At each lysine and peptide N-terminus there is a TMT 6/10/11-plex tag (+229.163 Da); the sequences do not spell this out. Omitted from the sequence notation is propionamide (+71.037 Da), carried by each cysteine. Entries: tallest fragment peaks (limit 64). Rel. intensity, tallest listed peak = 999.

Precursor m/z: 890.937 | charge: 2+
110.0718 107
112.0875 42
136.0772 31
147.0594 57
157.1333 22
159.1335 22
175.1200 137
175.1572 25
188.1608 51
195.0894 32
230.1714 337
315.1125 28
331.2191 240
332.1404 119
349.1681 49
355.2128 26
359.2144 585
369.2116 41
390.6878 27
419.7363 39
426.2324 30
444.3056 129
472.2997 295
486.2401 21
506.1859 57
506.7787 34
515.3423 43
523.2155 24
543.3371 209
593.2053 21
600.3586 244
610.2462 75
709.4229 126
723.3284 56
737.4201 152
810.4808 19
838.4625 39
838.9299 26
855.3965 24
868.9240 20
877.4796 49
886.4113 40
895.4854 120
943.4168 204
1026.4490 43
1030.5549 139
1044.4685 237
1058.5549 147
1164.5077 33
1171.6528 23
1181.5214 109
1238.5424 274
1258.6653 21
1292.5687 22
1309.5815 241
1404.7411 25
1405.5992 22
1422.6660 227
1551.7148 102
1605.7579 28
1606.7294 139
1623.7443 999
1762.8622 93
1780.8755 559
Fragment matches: 175.1200 y1 +R, 349.1681 y2 +C, 523.2155 y3 +C, 610.2462 y4 +S, 723.3284 y5 +L, 943.4168 y7 +GY, 1044.4685 y8 +T, 1181.5214 y9 +H, 1238.5424 y10 +G, 1309.5815 y11 +A, 1422.6660 y12 +L, 359.2144 b1 +E, 472.2997 b2 +L, 543.3371 b3 +A, 600.3586 b4 +G, 737.4201 b5 +H, 838.4625 b6 +T, 419.7363 b6(2+), 895.4854 b7 +G, 1058.5549 b8 +Y, 1171.6528 b9 +L, 1258.6653 b10 +S, 332.1404 y2-NH3, 506.1859 y3-NH3, 1026.4490 y8-H2O, 1164.5077 y9-NH3, 1292.5687 y11-NH3, 877.4796 b7-H2O, 331.2191 a1, 444.3056 a2, 515.3423 a3, 709.4229 a5, 1030.5549 a8, 1780.8755 precursor, 195.0894 internal-GH, 110.0718 imm. H, 112.0875 imm. R-NH3, 136.0772 imm. Y, 230.1714 intact tag
Rank 1: ELAGHTGYLSCCR [near certain]
Modified residues: only the fixed ones; Calculated mass: 1779.8599 Da; Matched intensity: 74%; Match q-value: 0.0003; Protein's organism: Mus musculus; Measured neutral mass: 1779.859 Da; Residues whose order the peaks leave open: none

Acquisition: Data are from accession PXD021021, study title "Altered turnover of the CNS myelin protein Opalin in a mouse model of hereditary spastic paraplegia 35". Sample: Mus musculus. Recorded for this sample: material: brain myelin; mixed conditions: wild type and FA2H knockout at 6, 13 and 17 months. Digestion enzyme: trypsin. The measurements were made on LTQ Orbitrap Velos. The peak lists were processed by MaxQuant, which moves fragments of known charge to their 1+ m/z.